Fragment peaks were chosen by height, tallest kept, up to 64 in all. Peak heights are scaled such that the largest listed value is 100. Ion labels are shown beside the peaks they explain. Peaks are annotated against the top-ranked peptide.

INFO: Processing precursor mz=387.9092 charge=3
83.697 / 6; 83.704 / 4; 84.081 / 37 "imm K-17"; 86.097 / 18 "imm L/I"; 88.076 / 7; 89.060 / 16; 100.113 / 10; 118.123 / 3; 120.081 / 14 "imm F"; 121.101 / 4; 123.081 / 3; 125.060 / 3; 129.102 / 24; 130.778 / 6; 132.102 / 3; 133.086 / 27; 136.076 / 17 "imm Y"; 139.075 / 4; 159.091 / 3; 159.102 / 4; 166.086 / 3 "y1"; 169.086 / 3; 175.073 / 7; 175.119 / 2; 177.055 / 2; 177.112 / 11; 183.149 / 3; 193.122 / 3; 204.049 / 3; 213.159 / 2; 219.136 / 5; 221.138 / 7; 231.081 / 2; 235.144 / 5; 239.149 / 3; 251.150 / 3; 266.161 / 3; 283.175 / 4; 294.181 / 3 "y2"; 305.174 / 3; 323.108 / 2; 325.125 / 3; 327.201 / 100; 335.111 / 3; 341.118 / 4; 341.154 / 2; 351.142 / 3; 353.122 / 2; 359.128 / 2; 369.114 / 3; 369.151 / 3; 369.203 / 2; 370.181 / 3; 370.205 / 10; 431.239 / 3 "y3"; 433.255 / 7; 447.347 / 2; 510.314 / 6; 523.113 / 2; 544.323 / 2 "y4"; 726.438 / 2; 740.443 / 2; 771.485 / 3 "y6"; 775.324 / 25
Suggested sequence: KYVKVLHKF (uncertain); alternatively KYVKVIHKF (uncertain)
The I/L forms fit the peaks equally well.
Precursor neutral mass: 1160.706 Da

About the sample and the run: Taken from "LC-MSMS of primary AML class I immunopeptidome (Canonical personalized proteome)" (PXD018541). Sample from Homo sapiens. Note that the peptides were measured with no protease digestion. Measured on Q Exactive HF.